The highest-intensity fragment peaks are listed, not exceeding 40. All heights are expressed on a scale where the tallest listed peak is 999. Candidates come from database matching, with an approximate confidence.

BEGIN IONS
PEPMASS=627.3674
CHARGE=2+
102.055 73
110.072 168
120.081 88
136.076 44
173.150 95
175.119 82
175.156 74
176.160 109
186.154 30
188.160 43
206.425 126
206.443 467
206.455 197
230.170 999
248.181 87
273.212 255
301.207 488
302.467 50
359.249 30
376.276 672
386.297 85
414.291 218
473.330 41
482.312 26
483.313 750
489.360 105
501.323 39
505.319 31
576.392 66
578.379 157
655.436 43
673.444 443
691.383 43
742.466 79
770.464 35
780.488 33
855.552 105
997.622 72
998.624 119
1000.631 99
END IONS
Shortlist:
- [TMT6plex]-ALS[Phospho]PSLK[TMT6plex]: more likely than not
- [TMT6plex]-AIS[Phospho]PSIK[TMT6plex]: less likely
I/L variants: identical fragment masses.
Measured neutral mass: 1252.720 Da
Ion assignments for the leading candidate: 376.28 -> y1, 489.36 -> y2, 576.39 -> y3, 673.44 -> y4, 301.21 -> b1, 414.29 -> b2, 359.25 -> y1-NH3, 655.44 -> y4-H2O, 742.47 -> y5-H3PO4, 855.55 -> y6-H3PO4, 483.31 -> b3-H3PO4, 780.49 -> b6-H3PO4, 273.21 -> a1, 386.30 -> a2, 578.38 -> precursor-H3PO4²⁺, 230.17 -> tag ion

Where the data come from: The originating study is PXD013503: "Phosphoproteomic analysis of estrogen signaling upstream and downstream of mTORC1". Taxonomy: Homo sapiens. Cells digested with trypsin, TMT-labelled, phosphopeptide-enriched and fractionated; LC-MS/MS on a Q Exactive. Note that the instrument was Q Exactive.